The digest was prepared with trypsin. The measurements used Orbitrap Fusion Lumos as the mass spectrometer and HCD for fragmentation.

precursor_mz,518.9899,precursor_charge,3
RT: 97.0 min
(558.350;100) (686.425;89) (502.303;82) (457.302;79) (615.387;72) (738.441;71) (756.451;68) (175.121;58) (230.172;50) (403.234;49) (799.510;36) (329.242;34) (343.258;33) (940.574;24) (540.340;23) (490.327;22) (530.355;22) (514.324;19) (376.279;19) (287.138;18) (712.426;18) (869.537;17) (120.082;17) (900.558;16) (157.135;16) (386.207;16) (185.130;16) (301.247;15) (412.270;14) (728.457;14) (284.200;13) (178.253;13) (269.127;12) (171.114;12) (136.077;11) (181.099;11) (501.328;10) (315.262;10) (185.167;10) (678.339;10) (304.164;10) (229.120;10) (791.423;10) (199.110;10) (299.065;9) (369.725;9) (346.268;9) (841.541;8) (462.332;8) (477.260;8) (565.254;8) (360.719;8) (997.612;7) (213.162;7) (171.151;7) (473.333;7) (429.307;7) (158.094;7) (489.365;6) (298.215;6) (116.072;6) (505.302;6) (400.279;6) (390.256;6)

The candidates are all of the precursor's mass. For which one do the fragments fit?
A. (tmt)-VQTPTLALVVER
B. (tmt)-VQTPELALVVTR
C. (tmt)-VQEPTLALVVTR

The answer is A.

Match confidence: very strong
Ions assigned: 157.14 [LA-CO internal], 158.09 [y(1)-NH3], 171.11 [TP-CO internal], 175.12 [y(1)], 181.10 [TP-H2O internal], 185.13 [LA internal], 185.17 [LV-CO internal], 199.11 [TP internal], 213.16 [LV internal], 229.12 [VE internal], 230.17 [tag ion], 284.20 [ALV internal], 287.14 [y(2)-NH3], 298.22 [LAL internal], 301.25 [a(1)], 304.16 [y(2)], 329.24 [b(1)], 386.21 [y(3)-NH3], 403.23 [y(3)], 429.31 [a(2)], 457.30 [b(2)], 502.30 [y(4)], 530.36 [a(3)], 540.34 [b(3)-H2O], 558.35 [b(3)], 615.39 [y(5)], 686.43 [y(6)], 728.46 [a(5)], 738.44 [b(5)-H2O], 756.45 [b(5)], 799.51 [y(7)], 841.54 [a(6)], 869.54 [b(6)], 900.56 [y(8)], 940.57 [b(7)], 997.61 [y(9)]